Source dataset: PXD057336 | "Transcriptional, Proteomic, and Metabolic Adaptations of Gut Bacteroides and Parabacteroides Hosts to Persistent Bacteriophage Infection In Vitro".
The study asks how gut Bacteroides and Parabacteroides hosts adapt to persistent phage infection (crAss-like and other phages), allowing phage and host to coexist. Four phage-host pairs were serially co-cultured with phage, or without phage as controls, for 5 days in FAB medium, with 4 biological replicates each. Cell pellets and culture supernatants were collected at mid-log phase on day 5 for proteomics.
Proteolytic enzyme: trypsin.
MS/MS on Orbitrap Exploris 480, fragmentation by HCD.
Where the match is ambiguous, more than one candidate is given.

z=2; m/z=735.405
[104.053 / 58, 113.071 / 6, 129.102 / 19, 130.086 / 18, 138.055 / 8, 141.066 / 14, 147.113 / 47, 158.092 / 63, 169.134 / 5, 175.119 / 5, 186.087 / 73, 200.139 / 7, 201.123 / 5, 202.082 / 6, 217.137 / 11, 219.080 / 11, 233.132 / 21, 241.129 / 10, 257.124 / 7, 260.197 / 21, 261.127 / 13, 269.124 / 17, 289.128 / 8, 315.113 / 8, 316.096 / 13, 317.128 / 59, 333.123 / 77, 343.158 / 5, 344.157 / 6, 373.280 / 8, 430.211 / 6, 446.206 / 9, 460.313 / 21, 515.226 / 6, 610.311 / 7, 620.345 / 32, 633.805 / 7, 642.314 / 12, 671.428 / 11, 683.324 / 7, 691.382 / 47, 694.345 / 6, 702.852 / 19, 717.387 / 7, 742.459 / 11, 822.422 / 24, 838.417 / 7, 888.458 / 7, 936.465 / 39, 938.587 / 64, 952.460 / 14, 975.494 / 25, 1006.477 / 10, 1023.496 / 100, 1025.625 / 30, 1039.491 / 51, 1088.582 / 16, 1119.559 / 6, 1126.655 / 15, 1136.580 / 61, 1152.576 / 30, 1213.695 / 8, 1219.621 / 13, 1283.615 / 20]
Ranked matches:
1. AANSTSPVAGVLLGGR [0.90]
Modifications: none
Molecular formula: C62H108N20O21
Precursor neutral mass: 1468.795 Da
Peaks accounted for:
- 175.119: y1
- 671.428: y7
- 742.459: y8
- 938.587: y10
- 1025.625: y11
- 1126.655: y12
- 1213.695: y13
- 257.124: b3
- 344.157: b4
- 158.092: y1-NH3
- 691.382: y15-NH3^2
- 838.417: b10-H2O
Another precursor seems to contribute: NAM[Oxidation]LSNMAC[Carbamidomethyl]SLIK, charge 2, m/z 734.85; its peaks: y1 147.113, b2 186.087, y2 260.197, b3 333.123, y3 373.280, b4 446.206, y4 460.313, y5 620.345, y7 822.422, y8 936.465, y9 1023.496, y10 1136.580, y11 1283.615